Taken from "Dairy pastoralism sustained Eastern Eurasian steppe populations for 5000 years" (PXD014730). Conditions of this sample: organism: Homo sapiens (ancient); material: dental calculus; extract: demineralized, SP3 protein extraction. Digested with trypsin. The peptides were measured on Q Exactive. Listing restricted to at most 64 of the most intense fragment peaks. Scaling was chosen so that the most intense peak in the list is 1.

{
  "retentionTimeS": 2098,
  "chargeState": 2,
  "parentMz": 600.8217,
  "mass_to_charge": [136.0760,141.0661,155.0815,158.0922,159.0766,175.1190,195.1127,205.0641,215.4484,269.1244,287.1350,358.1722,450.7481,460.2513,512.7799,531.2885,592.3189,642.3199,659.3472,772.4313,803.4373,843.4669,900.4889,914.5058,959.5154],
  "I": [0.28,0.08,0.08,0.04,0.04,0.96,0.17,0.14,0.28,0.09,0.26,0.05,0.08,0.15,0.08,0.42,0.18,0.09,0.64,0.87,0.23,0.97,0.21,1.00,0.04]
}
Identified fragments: 175.1190 = y1 +R, 460.2513 = y4 +GID, 531.2885 = y5 +A, 659.3472 = y6 +Q, 772.4313 = y7 +L, 843.4669 = y8 +A, 914.5058 = y9 +A, 159.0766 = b2 +AS, 287.1350 = b3 +Q, 358.1722 = b4 +A, 158.0922 = y1-17, 642.3199 = y6-17, 512.7799 = y10-18^2+, 141.0661 = b2-18, 269.1244 = b3-18
Sequence: ASQAALQAGIDR (confidence 0.99)
Mods: none; Molecular formula: C49H85N17O18; Calculated mass: 1199.6258 Da; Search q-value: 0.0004; Observed mass: 1199.629 Da; Residues whose order the peaks leave open: A1-S2, G9-D11